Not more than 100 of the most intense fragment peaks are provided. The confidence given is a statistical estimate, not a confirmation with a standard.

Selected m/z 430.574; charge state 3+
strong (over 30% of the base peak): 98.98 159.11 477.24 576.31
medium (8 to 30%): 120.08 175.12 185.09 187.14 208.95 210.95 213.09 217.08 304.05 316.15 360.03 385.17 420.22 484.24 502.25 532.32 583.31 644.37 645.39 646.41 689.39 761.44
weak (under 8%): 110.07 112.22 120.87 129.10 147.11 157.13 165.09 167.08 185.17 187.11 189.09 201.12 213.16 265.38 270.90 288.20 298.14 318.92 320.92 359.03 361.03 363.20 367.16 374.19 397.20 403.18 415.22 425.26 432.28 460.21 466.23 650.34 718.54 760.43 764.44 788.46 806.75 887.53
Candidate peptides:
1. SVSEVVLVGGSTR | 98%
Modified residues: none | Calculated mass: 1288.6987 Da | Matched intensity: 50% | Source protein: Heat shock protein HSP70 (HSP70, A0A125YXI9) | Position in protein: 332-344 | Residues the ladder does not order: S1-V2, S3-E4, S11-T12
Fragment matches: 159.11: a2+, 175.12: y1+, 185.17: internal VL-CO, 187.11: b2+, 189.09: internal ST, 213.16: internal VL, 217.08: internal SE, 298.14: internal VSE-H2O, 316.15: internal VSE, 363.20: y3+, 385.17: b4-H2O+, 403.18: b4+, 415.22: internal VSEV, 420.22: y4+, 460.21: y5-NH3+, 477.24: y5+, 484.24: b5-H2O+, 502.25: b5+, 576.31: y6+, 583.31: b6-H2O+, 689.39: y7+, 788.46: y8+, 887.53: y9+

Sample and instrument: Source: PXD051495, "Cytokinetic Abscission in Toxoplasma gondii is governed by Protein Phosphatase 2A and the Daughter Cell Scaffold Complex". Sample source (organism): Toxoplasma gondii. Digestion protease: trypsin. Tandem mass spectra were obtained on Q Exactive HF.